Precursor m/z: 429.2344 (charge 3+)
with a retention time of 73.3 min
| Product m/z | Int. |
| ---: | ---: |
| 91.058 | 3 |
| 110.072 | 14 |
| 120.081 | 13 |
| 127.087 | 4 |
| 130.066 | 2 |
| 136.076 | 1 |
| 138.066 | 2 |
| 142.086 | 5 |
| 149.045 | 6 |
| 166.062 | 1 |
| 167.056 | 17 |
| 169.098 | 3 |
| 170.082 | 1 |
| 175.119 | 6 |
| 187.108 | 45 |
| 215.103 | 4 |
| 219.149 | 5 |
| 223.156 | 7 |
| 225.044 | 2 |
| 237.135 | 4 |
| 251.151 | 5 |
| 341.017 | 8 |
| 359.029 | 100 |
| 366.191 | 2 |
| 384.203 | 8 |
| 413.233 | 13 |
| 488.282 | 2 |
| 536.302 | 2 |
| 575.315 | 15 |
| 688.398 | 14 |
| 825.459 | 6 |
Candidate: DVFVHISALER
Reliability: 0.99
Elemental formula: C58H92N16O17
Theoretical neutral mass: 1284.6826 Da
Bond coverage: 6 of 10
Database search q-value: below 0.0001
From protein: Cold-shock DNA-binding protein family (Pden_3653, A1B876)
Residues: 38-48
Order not fixed by the main ion series: D1-V2, F3-V4, A8-E10
Fragment assignments: 175.119 -> y1 +R, 488.282 -> y4 +ALE, 575.315 -> y5 +S, 688.398 -> y6 +I, 825.459 -> y7 +H, 413.233 -> y7++, 536.302 -> y9++ +FV, 215.103 -> b2 +DV, 187.108 -> a2, 223.156 -> internal-HI-CO, 237.135 -> internal-VH, 251.151 -> internal-HI, 384.203 -> internal-FVH, 110.072 -> immonium H, 120.081 -> immonium F

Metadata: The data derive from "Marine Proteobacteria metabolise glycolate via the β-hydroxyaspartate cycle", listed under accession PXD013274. The sample comes from Paracoccus denitrificans PD1222. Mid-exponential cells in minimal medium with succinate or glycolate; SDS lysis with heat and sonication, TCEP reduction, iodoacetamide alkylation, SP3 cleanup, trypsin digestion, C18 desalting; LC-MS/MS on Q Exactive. Conditions of this sample: strain: PD1222; material: cells; time: mid-exponential phase; extract: SDS lysate, tryptic peptides (SP3). The peptides result from digestion with trypsin. Instrument = Q Exactive.